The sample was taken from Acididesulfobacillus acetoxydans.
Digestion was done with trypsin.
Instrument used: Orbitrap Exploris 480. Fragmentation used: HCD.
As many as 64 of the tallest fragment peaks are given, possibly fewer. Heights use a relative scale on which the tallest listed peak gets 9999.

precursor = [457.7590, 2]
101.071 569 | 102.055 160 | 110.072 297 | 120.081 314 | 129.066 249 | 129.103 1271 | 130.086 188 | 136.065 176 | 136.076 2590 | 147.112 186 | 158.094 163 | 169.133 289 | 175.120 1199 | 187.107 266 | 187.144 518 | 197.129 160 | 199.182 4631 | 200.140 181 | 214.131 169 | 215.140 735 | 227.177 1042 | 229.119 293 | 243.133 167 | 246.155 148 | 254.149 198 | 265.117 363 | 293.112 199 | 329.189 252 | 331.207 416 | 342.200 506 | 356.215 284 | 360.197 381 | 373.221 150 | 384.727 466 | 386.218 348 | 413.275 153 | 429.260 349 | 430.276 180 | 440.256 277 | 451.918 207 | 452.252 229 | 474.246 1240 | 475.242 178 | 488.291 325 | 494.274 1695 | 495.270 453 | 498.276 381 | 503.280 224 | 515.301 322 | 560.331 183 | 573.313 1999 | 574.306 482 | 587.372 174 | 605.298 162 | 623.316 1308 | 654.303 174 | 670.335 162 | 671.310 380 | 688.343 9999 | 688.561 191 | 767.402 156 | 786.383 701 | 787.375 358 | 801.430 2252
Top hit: LLDVNNAR (99%)
Formula: C38H67N13O13 | Precursor error: +5.8 ppm | Protein match: Acetate kinase (DEACI_2531, A0A8S0WZP9) | Protein positions: 164-171 | Species: Acididesulfobacillus acetoxydans | Neutral mass: 913.503 Da | Stretches of unproven order: none
Matched peaks:
101.071 569 ? | 102.055 160 ? | 110.072 297 ? | 120.081 314 ? | 129.066 249 ? | 129.103 1271 ? | 130.086 188 ? | 136.065 176 ? | 136.076 2590 ? | 147.112 186 ? | 158.094 163 y1-NH3 | 169.133 289 ? | 175.120 1199 y1 | 187.107 266 ? | 187.144 518 ? | 197.129 160 ? | 199.182 4631 a2 | 200.140 181 ? | 214.131 169 ? | 215.140 735 ? | 227.177 1042 b2 | 229.119 293 int(LD) | 243.133 167 ? | 246.155 148 y2 | 254.149 198 ? | 265.117 363 ? | 293.112 199 ? | 329.189 252 ? | 331.207 416 ? | 342.200 506 b3 | 356.215 284 ? | 360.197 381 y3 | 373.221 150 ? | 384.727 466 ? | 386.218 348 ? | 413.275 153 ? | 429.260 349 ? | 430.276 180 ? | 440.256 277 ? | 451.918 207 ? | 452.252 229 ? | 474.246 1240 y4 | 475.242 178 ? | 488.291 325 ? | 494.274 1695 ? | 495.270 453 ? | 498.276 381 ? | 503.280 224 ? | 515.301 322 ? | 560.331 183 ? | 573.313 1999 y5 | 574.306 482 ? | 587.372 174 ? | 605.298 162 ? | 623.316 1308 ? | 654.303 174 ? | 670.335 162 y6-H2O | 671.310 380 y6-NH3 | 688.343 9999 y6 | 688.561 191 ? | 767.402 156 ? | 786.383 701 ? | 787.375 358 ? | 801.430 2252 y7